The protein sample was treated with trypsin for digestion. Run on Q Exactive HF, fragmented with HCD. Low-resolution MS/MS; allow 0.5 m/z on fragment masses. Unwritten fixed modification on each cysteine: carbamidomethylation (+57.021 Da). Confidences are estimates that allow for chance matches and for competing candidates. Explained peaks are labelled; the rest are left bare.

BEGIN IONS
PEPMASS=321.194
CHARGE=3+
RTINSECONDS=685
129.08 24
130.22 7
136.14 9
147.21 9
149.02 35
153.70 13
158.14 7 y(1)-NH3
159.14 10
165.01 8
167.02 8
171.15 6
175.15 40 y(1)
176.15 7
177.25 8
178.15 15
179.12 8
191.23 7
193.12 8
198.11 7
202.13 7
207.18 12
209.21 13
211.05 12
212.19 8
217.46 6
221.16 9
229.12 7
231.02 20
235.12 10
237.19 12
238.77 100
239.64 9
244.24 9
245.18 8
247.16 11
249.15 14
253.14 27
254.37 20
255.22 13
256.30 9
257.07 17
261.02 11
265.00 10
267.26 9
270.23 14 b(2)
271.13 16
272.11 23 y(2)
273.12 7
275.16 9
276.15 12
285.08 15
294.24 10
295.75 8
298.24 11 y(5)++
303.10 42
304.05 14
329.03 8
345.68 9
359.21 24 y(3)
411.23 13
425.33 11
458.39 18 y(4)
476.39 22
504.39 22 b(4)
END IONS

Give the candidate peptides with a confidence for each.
1. LRPHVSPR - 99%

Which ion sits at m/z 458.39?
The ion at m/z 458.39 is y(4), corresponding to the last 4 residues (VSPR), charge 1+.

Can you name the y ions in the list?
y1, y2, y3, y4 and y5.

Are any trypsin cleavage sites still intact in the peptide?
Count: 0.